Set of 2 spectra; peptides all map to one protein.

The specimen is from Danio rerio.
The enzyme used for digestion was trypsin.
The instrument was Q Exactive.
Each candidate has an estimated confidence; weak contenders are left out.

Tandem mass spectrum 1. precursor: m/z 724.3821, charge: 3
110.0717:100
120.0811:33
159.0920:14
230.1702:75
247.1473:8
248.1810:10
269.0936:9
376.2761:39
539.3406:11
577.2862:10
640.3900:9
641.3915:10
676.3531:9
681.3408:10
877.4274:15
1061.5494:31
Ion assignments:
* 376.2761 = y1
* 539.3406 = y2
* 640.3900 = y3
* 577.2862 = b3
* 676.3531 = b4
* 877.4274 = b6
* 1061.5494 = b8
* 110.0717 = imm H
* 120.0811 = imm F
* 159.0920 = imm W
* 230.1702 = intact tag
Peptide: (tmt)-SMEVNSLAHFWTYK(tmt) - firm, 99%

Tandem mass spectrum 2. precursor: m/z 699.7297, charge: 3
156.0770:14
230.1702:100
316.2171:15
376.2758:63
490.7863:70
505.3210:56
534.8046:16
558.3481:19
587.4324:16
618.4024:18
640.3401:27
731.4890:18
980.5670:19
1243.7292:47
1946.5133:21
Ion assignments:
* 376.2758 = y1
* 505.3210 = y2
* 618.4024 = y3
* 731.4890 = y4
* 587.4324 = b1
* 980.5670 = b4
* 490.7863 = b4(2+)
* 640.3401 = b7(2+)
* 230.1702 = intact tag
Peptide: (tmt)-K(tmt)FMDSPDSLIEK(tmt) - firm, 99%

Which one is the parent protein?
Epidermal retinol dehydrogenase 2 (sdr16c5b, Q7SZ49).

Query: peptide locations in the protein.
KFMDSPDSLIEK (129-140), SMEVNSLAHFWTYK (141-154).

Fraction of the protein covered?
Covered: 26 of 306 residues = 8%.